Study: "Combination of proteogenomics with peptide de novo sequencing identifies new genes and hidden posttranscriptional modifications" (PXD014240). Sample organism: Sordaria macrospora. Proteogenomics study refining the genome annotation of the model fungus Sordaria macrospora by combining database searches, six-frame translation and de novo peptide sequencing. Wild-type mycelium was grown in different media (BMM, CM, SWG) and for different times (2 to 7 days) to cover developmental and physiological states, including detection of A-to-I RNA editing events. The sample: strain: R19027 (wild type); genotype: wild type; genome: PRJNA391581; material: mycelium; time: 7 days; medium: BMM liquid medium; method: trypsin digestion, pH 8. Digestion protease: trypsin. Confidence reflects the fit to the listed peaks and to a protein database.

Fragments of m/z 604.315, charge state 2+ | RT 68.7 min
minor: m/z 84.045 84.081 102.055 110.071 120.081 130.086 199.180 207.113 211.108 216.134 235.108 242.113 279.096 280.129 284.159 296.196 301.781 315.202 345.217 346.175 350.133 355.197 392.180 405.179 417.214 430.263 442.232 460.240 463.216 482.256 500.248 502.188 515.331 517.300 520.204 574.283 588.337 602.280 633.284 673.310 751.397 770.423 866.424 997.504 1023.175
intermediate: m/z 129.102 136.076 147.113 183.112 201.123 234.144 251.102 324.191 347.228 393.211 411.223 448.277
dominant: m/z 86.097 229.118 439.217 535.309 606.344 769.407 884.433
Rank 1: [-17.0265]-QVLDYASTLSK (0.99)
Modified residues: cyclisation to pyroglutamate on the N-terminus
Calculated mass: 1206.6132 Da
Matched intensity: 90%
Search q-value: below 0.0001
Species: Sordaria macrospora
Neutral mass: 1206.615 Da
Order taken from the database: Q1-V2
Matched peaks: a1 at 84.045; immonium K-NH3 at 84.081; immonium L/I at 86.097; y1-H2O at 129.102; y1-NH3 at 130.086; immonium Y at 136.076; y1 at 147.113; a2 at 183.112; int(LS) at 201.123; int(YA-CO) at 207.113; b2 at 211.108; y2-H2O at 216.134; int(LD) at 229.118; y2 at 234.144; int(YA) at 235.108; int(DY-CO) at 251.102; int(DY) at 279.096; a3 at 296.196; b3 at 324.191; y3 at 347.228; int(DYA) at 350.133; int(LDY) at 392.180; a4 at 411.223; y4-H2O at 430.263; b4 at 439.217; y4 at 448.277; int(LDYA) at 463.216; y5-H2O at 517.300; y5 at 535.309; a5 at 574.283; y6-H2O at 588.337; b5 at 602.280; y6 at 606.344; b6 at 673.310; y7-H2O at 751.397; y7 at 769.407; y8-H2O at 866.424; y8 at 884.433